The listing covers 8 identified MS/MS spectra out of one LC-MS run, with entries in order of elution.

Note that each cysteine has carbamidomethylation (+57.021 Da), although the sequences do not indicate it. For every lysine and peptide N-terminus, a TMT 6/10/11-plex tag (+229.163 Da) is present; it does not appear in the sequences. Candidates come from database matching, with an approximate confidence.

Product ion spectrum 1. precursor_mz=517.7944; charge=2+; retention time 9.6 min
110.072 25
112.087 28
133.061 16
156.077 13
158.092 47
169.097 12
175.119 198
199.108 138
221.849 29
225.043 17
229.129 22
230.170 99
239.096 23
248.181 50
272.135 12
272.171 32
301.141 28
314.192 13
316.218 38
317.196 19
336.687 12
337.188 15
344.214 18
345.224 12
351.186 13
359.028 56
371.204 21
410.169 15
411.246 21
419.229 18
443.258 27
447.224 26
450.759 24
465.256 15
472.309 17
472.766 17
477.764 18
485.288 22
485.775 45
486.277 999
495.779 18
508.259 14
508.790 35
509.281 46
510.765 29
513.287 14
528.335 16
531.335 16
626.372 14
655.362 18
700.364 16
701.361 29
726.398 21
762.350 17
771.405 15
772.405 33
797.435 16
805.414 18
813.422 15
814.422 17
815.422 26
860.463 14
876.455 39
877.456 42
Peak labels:
175.119 y1 +R
344.214 b1 +N
528.335 b3 +AL
860.463 b7
158.092 y1-NH3
229.129 y2-NH3
337.188 y7-H2O++
771.405 b6-H2O
772.405 b6-NH3
316.218 a1
508.790 parent-H2O++
509.281 parent-NH3++
112.087 immonium R-NH3
230.170 whole tag
First choice: NALSSSAR - strong
Precursor mass error: +2.3 ppm
Bonds covered: 3 of 7
Neutral mass: 1033.574 Da

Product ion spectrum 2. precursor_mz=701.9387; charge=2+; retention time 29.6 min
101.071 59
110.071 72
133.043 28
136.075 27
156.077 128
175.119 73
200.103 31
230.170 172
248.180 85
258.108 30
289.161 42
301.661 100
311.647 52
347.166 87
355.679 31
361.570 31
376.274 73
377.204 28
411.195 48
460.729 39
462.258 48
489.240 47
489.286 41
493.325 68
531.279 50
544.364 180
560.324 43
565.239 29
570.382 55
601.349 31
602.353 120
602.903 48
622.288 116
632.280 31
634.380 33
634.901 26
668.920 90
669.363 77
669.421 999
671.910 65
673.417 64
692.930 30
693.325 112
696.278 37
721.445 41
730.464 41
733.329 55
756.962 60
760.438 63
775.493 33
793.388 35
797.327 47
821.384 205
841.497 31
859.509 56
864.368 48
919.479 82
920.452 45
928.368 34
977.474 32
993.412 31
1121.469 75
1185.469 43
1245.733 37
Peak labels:
376.274 y1 +K
544.364 y3 +PA
730.464 y5 +SV
489.286 b3 +GTT
560.324 b4 +A
760.438 b6 +LS
859.509 b7 +V
841.497 b7-H2O
692.930 parent-H2O++
230.170 whole tag
First choice: GTTALSVPAK - strong
Precursor mass error: +2.2 ppm
Bonds covered: 6 of 9
Neutral mass: 1401.863 Da

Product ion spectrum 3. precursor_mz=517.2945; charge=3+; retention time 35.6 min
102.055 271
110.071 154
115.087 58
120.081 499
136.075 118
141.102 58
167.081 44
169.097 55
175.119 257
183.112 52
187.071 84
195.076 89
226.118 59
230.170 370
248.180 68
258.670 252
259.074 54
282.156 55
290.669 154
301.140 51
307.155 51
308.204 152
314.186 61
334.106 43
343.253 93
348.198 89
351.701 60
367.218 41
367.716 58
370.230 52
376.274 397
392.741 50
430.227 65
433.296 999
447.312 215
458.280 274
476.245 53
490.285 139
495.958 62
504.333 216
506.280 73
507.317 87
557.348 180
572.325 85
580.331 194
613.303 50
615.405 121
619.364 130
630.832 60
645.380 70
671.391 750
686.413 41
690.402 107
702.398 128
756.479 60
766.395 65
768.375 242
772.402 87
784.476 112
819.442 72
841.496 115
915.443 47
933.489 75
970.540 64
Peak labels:
376.274 y1 +K
433.296 y2 +G
580.331 y3 +M(ox)
290.669 y3++
766.395 y5 +GE
343.253 b1 +L
458.280 b2 +D
557.348 b3 +V
671.391 b4 +N
784.476 b5 +L
841.496 b6 +G
970.540 b7 +E
258.670 y3-CH4SO++
282.156 y3-NH3++
702.398 y5-CH4SO
756.479 a5
495.958 parent-CH4SO+++
334.106 internal GEM(ox)
102.055 immonium E
230.170 whole tag
First choice: LDVNLGEM(ox)GK - very strong
Precursor mass error: +1.9 ppm
Bonds covered: 9 of 9
Source protein: Methionine--tRNA ligase (metG, A0ABX6NAD1)
Location: 578-587
Organism: Oceanidesulfovibrio marinus
Neutral mass: 1548.862 Da
Likely interfering peptide: EFLAENPAAK, 3+, precursor 516.63. Ions: y2 447.312, b2 506.280, y4 615.405, b3 619.364, b4 690.402, b5 819.442, b6 933.489

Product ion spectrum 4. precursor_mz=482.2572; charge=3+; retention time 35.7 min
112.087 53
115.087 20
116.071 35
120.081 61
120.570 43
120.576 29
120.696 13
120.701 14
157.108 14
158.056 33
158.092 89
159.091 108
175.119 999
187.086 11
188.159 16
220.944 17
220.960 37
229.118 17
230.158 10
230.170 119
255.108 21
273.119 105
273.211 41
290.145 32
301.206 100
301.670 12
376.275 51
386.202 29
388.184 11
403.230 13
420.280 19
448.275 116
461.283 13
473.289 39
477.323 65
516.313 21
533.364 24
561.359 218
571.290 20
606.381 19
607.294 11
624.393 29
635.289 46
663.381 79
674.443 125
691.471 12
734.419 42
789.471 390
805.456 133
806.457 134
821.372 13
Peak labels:
376.275 y1 +K
477.323 y2 +T
624.393 y3 +F
635.289 b3 +EM(ox)E
821.372 b4 +W
230.158 y2-H2O++
606.381 y3-H2O
571.290 b3-CH4SO
607.294 a3
120.081 immonium F
159.091 immonium W
230.170 whole tag
First choice: EM(ox)EWFTK - strong
Precursor mass error: +1.7 ppm
Bonds covered: 4 of 6
Neutral mass: 1443.750 Da

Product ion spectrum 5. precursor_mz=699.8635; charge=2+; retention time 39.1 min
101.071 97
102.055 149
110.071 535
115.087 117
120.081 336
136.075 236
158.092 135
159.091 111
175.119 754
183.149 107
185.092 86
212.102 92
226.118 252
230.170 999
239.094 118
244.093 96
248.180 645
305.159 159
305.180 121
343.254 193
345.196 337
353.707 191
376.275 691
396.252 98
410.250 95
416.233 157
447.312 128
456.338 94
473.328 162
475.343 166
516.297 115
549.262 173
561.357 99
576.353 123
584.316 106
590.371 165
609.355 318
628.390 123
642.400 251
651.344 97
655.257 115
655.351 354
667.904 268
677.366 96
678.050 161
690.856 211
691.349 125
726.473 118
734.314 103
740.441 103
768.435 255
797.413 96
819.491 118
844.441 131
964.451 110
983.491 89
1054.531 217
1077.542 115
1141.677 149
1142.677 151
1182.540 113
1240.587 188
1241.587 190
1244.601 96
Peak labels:
175.119 y1 +R
797.413 y7
983.491 y8 +W
1054.531 y9 +A
345.196 b1 +D
416.233 b2 +A
964.451 b7
1077.542 b8 +L
158.092 y1-NH3
305.159 y2-NH3
690.856 parent-H2O++
691.349 parent-NH3++
120.081 immonium F
159.091 immonium W
230.170 whole tag
First choice: DAWSSSTLFR - very strong
Precursor mass error: -1.3 ppm
Bonds covered: 6 of 9
Source protein: Periplasmic [NiFe] hydrogenase large subunit (DQK91_07035, A0A6P1ZIP9)
Location: 37-46
Organism: Oceanidesulfovibrio marinus
Neutral mass: 1397.712 Da

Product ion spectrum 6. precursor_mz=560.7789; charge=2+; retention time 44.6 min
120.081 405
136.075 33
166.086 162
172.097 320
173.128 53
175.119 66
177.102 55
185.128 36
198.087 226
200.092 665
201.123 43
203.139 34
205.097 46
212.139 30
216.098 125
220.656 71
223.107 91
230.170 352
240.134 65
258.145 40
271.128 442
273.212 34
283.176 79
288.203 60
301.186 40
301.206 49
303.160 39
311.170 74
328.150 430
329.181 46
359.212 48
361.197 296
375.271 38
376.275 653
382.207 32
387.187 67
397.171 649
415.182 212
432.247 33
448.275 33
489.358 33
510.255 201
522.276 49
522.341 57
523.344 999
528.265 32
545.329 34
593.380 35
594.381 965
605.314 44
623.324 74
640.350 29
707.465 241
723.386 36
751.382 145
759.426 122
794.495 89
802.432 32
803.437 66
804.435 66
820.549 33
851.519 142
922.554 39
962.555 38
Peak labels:
166.086 y1 +F
223.107 y2 +G
359.212 b1 +E
522.276 b2 +Y
623.324 b3 +T
751.382 b4 +Q
205.097 y2-H2O
605.314 b3-H2O
723.386 a4
120.081 immonium F
136.075 immonium Y
230.170 whole tag
First choice: EYTQFGF - strong
Precursor mass error: -0.6 ppm
Bonds covered: 6 of 6
Source protein: Histone deacetylase (DQK91_07335, A0A6P1ZJ03)
Location: 433-439
Organism: Oceanidesulfovibrio marinus
Neutral mass: 1119.543 Da

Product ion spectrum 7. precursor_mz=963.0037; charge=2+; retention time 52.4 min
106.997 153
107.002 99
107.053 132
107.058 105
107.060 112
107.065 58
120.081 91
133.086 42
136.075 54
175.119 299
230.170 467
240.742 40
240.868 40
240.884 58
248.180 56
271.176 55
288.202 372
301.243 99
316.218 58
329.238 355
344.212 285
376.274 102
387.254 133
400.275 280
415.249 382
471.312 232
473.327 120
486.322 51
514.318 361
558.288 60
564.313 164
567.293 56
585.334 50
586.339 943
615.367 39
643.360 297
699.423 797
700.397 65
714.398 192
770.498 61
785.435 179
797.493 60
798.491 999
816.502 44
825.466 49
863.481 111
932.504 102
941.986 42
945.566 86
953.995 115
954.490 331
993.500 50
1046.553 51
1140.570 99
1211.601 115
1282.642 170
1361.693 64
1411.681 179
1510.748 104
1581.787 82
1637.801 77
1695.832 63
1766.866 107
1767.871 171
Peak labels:
175.119 y1 +R
288.202 y2 +L
564.313 y4 +FE
993.500 y8
1140.570 y9 +F
1211.601 y10 +A
1282.642 y11 +A
1411.681 y12 +E
1510.748 y13 +V
1581.787 y14 +A
344.212 b1 +N
415.249 b2 +A
514.318 b3 +V
643.360 b4 +E
714.398 b5 +A
785.435 b6 +A
932.504 b7 +F
1046.553 b8 +N
1361.693 b11 +SVE
1637.801 b13 +FE
271.176 y2-NH3
316.218 a1
387.254 a2
486.322 a3
615.367 a4
953.995 parent-H2O++
954.490 parent-NH3++
120.081 immonium F
230.170 whole tag
First choice: NAVEAAFNSVEFELR - very strong
Precursor mass error: +1.8 ppm
Bonds covered: 11 of 14
Neutral mass: 1923.993 Da

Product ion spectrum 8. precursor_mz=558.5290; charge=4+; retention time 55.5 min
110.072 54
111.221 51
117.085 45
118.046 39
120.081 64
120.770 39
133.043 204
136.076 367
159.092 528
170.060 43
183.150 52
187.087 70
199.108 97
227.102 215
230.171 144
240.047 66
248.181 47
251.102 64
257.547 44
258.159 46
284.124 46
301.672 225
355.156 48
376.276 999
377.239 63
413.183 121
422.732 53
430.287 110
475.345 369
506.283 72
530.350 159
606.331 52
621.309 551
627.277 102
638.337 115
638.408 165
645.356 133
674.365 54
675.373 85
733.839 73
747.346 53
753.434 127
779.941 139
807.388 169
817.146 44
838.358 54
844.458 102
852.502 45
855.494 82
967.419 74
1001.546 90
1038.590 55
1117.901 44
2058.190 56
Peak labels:
376.276 y1 +K
475.345 y2 +V
638.408 y3 +Y
753.434 y4 +D
852.502 y5 +V
1038.590 y6 +W
377.239 b1 +F
506.283 b2 +E
621.309 b3 +D
807.388 b4 +W
967.419 b5 +C
199.108 internal PE-CO
227.102 internal PE
413.183 internal PEW
627.277 internal PEWVD
120.081 immonium F
133.043 immonium C(cam)
136.076 immonium Y
159.092 immonium W
230.171 whole tag
First choice: FEDWCPEWVDYVK - very strong
Precursor mass error: +2.6 ppm
Bonds covered: 11 of 12
Source protein: Sulfite reductase (tusE, A0A6P1ZFL0)
Location: 22-34
Organism: Oceanidesulfovibrio marinus
Neutral mass: 2230.087 Da

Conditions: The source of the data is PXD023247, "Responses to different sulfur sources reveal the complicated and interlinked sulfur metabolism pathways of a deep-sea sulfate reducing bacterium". Sample origin: Oceanidesulfovibrio marinus. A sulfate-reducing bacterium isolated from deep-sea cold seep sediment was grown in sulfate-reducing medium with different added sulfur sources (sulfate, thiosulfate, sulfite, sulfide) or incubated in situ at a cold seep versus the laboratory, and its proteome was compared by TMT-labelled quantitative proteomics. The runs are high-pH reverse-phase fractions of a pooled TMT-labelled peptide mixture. Sample conditions: run type: fraction series; strain: CS1; material: cells. Enzyme used for proteolysis: trypsin. Fragment spectra were generated by HCD and measured on Q Exactive Plus.